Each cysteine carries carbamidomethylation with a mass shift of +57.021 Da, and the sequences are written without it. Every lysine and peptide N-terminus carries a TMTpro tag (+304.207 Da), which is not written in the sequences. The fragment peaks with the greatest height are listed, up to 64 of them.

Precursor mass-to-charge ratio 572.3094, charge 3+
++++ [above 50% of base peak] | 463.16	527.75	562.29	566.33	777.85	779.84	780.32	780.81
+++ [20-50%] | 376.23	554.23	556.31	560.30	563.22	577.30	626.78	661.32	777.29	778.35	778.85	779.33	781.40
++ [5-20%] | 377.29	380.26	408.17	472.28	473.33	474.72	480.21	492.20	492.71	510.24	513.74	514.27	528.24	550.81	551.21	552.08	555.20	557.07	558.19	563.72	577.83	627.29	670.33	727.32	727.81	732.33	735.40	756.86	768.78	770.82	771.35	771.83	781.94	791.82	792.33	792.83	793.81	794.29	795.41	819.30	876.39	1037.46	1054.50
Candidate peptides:
1. RGFSSGSAVVSGGSR | almost certain
Modified residues: only the fixed ones | Calculated monoisotopic mass: 1713.9083 Da | Share of listed intensity explained: 38% | Bonds covered: 9 of 14 | Protein match: Keratin, type II cytoskeletal 2 epidermal (KRT2, P35908) | Residues: 20-34 | Neutral mass: 1713.906 Da | Order not fixed by the main ion series: R1-S5
Marked peaks: y6 = 562.29, parent-H2O 3+ = 566.33, b8 2+ = 527.75, y5 = 463.16, b10 2+ = 626.78, y7 = 661.32, y4 = 376.23, b9 2+ = 577.30, y6 iso1 = 563.22, b11 2+ = 670.33, b7 2+ = 492.20, b14 2+ = 770.82, b13 2+ = 727.32, y8 = 732.33, b4-NH3 = 735.40, y10 = 876.39, y4 iso1 = 377.29, b8 = 1054.50, y9 = 819.30

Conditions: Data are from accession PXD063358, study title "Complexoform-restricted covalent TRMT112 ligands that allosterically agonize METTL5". The origin of the sample is Homo sapiens. Ramos cells treated with competitors (50 µM, 3 h) then alkyne probes (10 µM, 1 h); lysate click-conjugated to biotin-azide, streptavidin-enriched, on-bead trypsin digest, TMT labelled, fractionated; C18 nanoLC, Orbitrap MS3-based TMT quantification. Sample conditions: strain: Ramos; material: cells; extract: streptavidin enrichment of probe-labelled proteins (protein-directed ABPP); method: TMT multiplex, MS3, Orbitrap; multiplexed conditions: DMSO or competitors FWG-1A, FWG-1B, FWG-2A, FWG-2B (50 µM, 3 h) followed by alkyne probes FWG-3A, FWG-3B, FWG-4A, FWG-4B (10 µM, 1 h); fraction: 01. The protease here was trypsin. Acquired with CID fragmentation. Fragment tolerance: 0.5 m/z.